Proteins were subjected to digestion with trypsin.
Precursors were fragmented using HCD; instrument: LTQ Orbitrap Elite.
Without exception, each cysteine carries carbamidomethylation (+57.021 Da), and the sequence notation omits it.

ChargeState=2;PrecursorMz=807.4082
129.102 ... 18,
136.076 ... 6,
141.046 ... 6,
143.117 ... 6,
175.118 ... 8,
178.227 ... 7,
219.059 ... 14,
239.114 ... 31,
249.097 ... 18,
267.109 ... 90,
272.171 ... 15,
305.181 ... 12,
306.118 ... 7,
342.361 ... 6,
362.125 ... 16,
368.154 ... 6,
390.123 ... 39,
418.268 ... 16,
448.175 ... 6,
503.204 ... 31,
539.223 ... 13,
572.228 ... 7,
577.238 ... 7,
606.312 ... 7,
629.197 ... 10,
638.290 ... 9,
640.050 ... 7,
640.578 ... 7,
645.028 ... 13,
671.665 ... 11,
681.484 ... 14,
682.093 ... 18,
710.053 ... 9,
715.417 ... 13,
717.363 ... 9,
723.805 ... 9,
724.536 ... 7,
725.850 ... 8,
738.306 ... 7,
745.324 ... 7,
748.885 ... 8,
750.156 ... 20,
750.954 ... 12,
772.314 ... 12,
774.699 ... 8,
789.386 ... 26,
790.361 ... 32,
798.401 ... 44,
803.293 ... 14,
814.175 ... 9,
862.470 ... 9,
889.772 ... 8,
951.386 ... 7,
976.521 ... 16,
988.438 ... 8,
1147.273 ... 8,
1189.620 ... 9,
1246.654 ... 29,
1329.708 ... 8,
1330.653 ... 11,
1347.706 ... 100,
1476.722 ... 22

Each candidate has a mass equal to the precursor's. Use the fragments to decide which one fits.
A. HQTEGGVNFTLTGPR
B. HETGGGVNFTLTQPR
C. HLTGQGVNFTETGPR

B: HETGGGVNFTLTQPR. b and y ions matched: 3 for A, 13 for B and 3 for C.

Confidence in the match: confident, 99%
Peak assignments: 175.118 y_1, 239.114 a_2, 249.097 b_2-H2O, 267.109 b_2, 272.171 y_2, 368.154 b_3, 539.223 b_6, 638.290 b_7, 715.417 y_6, 798.401 prec-H2O++, 862.470 y_7, 976.521 y_8, 1189.620 y_11, 1246.654 y_12, 1329.708 y_13-H2O, 1330.653 y_13-NH3, 1347.706 y_13, 1476.722 y_14